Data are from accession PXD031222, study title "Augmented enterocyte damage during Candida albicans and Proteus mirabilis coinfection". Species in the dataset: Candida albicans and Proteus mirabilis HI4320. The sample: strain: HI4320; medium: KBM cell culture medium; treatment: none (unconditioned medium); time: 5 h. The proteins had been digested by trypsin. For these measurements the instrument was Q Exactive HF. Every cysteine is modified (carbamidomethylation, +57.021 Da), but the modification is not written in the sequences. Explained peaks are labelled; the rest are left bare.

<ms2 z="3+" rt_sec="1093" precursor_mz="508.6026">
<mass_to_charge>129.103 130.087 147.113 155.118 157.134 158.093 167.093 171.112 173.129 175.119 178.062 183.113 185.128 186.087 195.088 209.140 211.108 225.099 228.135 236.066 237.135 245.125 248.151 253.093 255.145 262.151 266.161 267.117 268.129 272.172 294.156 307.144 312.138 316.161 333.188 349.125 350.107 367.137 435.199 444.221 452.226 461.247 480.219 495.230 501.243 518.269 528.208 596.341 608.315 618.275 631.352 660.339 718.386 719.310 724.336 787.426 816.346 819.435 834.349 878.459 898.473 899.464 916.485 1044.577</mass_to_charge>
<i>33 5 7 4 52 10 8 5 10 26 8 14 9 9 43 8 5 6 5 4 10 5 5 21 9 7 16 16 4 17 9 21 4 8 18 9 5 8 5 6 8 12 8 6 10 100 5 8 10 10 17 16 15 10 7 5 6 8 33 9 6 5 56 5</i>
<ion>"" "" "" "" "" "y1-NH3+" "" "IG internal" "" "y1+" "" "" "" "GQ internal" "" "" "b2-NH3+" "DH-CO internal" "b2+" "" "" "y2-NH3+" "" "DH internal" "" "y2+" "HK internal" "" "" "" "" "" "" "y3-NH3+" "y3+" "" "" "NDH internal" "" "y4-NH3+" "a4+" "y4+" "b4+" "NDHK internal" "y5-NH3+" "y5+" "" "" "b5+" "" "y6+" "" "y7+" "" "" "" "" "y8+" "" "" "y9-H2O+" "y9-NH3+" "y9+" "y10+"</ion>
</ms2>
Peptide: LNDHKPTSIGQASR
Assignment confidence: confident, 99%
Alternatives: -
PTMs: none
Chemical formula: C63H106N22O22
Precursor mass error: +0.5 ppm
Share of listed intensity explained: 49%
Cleavages seen: 11 of 13
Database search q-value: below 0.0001
From protein: tRNA uridine 5-carboxymethylaminomethyl modification enzyme MnmG (mnmG, B4F0D8)
Position in protein: 592-605
Taxon: Proteus mirabilis
Neutral mass: 1522.786 Da
Residues whose order the peaks leave open: L1-N2, D3-H4